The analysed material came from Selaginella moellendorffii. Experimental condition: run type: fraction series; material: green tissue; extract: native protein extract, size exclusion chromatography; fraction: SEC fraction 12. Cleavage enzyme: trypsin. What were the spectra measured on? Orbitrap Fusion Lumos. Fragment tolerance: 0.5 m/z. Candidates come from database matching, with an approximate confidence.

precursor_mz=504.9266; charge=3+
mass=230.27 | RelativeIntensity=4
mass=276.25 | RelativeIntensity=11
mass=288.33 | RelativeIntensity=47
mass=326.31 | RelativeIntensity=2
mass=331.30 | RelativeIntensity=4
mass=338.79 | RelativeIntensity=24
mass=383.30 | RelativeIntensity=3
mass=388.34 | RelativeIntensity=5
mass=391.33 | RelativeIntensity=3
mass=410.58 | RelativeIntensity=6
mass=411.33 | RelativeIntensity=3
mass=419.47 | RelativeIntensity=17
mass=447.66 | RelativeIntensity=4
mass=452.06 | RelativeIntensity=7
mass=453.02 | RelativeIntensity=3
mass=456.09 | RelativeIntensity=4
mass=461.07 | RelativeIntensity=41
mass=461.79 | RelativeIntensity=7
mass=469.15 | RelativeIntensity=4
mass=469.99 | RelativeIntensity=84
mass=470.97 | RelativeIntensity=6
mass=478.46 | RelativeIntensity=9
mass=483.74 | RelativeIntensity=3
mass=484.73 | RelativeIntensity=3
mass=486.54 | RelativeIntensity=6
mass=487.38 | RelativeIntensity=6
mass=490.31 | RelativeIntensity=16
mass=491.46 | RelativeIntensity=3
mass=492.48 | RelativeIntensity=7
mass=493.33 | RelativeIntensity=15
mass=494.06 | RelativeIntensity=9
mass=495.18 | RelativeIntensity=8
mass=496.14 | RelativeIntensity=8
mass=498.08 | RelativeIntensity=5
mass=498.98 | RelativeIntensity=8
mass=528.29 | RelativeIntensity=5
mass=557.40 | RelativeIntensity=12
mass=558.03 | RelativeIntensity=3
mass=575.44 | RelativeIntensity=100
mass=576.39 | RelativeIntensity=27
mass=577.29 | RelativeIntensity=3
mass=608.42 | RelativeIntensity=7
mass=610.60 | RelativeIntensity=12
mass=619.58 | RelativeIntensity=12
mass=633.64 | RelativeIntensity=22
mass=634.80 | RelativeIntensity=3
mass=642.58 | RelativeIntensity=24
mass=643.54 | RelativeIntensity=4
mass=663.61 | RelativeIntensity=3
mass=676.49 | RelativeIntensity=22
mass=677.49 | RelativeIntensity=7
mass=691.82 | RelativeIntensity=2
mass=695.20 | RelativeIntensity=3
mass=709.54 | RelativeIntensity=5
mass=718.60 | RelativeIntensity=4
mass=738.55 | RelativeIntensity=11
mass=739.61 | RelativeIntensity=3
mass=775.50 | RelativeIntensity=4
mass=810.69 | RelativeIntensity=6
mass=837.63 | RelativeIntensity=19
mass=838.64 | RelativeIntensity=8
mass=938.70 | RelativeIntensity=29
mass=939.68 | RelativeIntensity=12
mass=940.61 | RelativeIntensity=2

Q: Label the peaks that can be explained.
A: {"276.25": "y2+ +TR", "391.33": "y3+ +D", "478.46": "y4+ +S", "575.44": "y5+ +P", "288.33": "y5++", "676.49": "y6+ +T", "338.79": "y6++", "775.50": "y7+ +V", "388.34": "y7++", "642.58": "y12++", "230.27": "b2+ +TK", "738.55": "b7+", "837.63": "b8+ +V", "419.47": "b8++", "938.70": "b9+ +T", "469.99": "b9++", "619.58": "b12++ +PSD", "557.40": "y5-H2O+", "633.64": "y12-H2O++", "461.07": "b9-H2O++", "610.60": "b12-H2O++", "576.39": "y5+ iso1", "677.49": "y6+ iso1", "739.61": "b7+ iso1", "838.64": "b8+ iso1", "939.68": "b9+ iso1"}

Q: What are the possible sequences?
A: TKPNAPEVTPSDTR 99%

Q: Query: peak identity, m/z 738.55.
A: Ion b7+ is the peak at m/z 738.55: the first 7 residues (TKPNAPE), charge 1+.

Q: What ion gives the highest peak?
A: m/z 575.44 is identified as y5+, representing the last 5 residues (PSDTR), charge 1+.